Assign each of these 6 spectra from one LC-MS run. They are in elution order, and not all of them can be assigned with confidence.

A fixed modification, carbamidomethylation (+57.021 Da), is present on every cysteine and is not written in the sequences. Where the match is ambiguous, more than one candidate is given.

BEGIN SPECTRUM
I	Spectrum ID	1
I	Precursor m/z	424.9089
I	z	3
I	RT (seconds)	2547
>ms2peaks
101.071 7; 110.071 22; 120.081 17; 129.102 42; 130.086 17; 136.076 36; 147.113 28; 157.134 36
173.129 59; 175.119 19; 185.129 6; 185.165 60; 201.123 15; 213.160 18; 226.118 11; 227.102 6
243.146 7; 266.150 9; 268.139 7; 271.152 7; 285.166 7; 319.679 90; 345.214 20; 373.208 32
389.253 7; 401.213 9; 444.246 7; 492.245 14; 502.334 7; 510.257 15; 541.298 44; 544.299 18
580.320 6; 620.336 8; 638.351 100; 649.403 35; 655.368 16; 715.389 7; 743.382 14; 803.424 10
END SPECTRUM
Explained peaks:
147.11  y1 +K
345.21  y3 +PT
803.42  y7
544.30  y9 2+ +QR
185.13  b2 +AL
129.10  y1-H2O
130.09  y1-NH3
157.13  a2
101.07  imm Q
136.08  imm Y
Putative peptide: ALQRPPTYPTK via the M+1 peak
Reliability: favoured, 80%
Close rivals: none of these (outside chance, 20%)

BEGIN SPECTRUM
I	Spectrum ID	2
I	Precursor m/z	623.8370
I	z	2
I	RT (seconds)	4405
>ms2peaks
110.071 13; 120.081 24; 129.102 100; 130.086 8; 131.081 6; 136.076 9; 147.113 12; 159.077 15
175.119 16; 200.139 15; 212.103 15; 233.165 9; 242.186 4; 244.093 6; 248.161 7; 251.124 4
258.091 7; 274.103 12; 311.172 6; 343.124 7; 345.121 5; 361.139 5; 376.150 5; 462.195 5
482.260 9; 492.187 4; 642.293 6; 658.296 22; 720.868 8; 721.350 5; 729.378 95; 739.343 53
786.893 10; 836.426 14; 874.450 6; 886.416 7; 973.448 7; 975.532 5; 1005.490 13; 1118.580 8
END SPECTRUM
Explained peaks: none
Putative peptide: unassigned

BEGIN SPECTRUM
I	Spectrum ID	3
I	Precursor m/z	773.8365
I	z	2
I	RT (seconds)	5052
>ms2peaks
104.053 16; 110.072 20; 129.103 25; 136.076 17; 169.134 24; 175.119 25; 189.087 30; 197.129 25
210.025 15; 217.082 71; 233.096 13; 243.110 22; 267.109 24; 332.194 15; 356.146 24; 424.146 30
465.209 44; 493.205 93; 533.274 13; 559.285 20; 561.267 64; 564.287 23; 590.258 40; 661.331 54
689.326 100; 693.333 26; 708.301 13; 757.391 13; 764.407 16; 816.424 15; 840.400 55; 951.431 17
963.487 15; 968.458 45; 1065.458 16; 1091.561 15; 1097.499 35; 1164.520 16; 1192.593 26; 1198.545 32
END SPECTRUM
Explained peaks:
175.12  y1 +R
564.29  y4 +NFQ
693.33  y5 +E
840.40  y6 +F
968.46  y7 +Q
1097.50  y8 +E
1198.55  y9 +T
217.08  b2 +SE
951.43  y7-NH3
189.09  a2
104.05  imm M
Putative peptide: SEMTEQFENFQR via the M+1 peak
Reliability: secure, 99%

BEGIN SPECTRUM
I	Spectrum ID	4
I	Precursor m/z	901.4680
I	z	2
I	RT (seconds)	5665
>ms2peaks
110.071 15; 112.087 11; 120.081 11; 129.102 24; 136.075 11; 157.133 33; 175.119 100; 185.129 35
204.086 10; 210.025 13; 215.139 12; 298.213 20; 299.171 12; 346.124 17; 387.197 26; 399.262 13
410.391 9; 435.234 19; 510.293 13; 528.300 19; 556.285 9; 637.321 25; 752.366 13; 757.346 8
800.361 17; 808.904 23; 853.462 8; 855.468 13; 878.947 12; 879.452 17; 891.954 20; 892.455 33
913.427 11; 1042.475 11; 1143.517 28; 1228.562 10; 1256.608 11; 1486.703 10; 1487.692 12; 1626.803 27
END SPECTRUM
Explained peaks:
175.12  y1 +R
387.20  y3 +PD
637.32  y10 2+
752.37  y12 2+ +TE
808.90  y13 2+ +L
185.13  b2 +AI
298.21  b3 +L
399.26  b4 +T
528.30  b5 +E
1626.80  b14
800.36  y6-NH3
913.43  y7-NH3
1042.48  y8-NH3
1143.52  y9-NH3
1256.61  y10-NH3
1486.70  y12-NH3
510.29  b5-H2O
853.46  b8-H2O
157.13  a2
891.95  parent-H2O 2+
892.46  parent-NH3 2+
215.14  internal-LT
112.09  imm R-NH3
Putative peptide: AILTEITELCNRPDR via the M+1 peak
Reliability: probable, 90%

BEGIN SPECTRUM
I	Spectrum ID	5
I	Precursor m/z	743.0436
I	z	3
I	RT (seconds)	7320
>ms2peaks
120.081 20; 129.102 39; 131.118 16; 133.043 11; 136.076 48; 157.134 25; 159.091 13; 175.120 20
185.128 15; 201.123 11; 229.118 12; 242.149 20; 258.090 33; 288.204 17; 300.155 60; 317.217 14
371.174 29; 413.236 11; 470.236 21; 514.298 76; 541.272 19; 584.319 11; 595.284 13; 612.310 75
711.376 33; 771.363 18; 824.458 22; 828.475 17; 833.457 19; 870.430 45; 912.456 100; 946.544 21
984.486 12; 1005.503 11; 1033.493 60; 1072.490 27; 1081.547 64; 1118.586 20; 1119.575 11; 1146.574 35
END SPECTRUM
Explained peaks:
175.12  y1 +R
612.31  y5
711.38  y6 +V
824.46  y7 +I
984.49  y8 +C
1081.55  y9 +P
541.27  y9 2+
771.36  b7
870.43  b8 +V
1033.49  b9 +Y
1146.57  b10 +I
595.28  y5-NH3
1005.50  a9
1118.59  a10
258.09  internal-PC
371.17  internal-IPC
133.04  imm C(cam)
136.08  imm Y
Putative peptide: N(+0.98)GAREEIVYIPCIVPPQDR
Reliability: probable, 90%

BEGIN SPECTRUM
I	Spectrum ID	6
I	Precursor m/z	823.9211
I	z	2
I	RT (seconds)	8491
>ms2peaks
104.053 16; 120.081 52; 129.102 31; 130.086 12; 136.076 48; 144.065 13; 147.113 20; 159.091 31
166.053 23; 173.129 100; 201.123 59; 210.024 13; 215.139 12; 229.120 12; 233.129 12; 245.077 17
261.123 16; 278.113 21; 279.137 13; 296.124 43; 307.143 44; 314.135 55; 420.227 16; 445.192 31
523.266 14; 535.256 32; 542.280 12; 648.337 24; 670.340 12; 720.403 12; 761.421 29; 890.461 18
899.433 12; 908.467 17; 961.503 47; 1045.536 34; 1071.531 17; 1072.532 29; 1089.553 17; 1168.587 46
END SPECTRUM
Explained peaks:
147.11  y1 +K
307.14  y2 +C
420.23  y3 +I
535.26  y4 +D
648.34  y5 +L
761.42  y6 +L
890.46  y7 +E
961.50  y8 +A
1089.55  y9 +Q
201.12  b2 +SI
445.19  b4 +EN(+0.98)
129.10  y1-H2O
130.09  y1-NH3
1072.53  y9-NH3
173.13  a2
229.12  internal-N(+0.98)L
245.08  internal-EN(+0.98)
Putative peptide: SIEN(+0.98)LQAELLDICK
Reliability: probable, 90%

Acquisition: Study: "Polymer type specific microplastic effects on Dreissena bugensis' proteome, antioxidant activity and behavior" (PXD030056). Sample species: Dreissena rostriformis bugensis. The sample: material: digestive gland. Protease used: trypsin. Spectrometer: Q Exactive HF-X.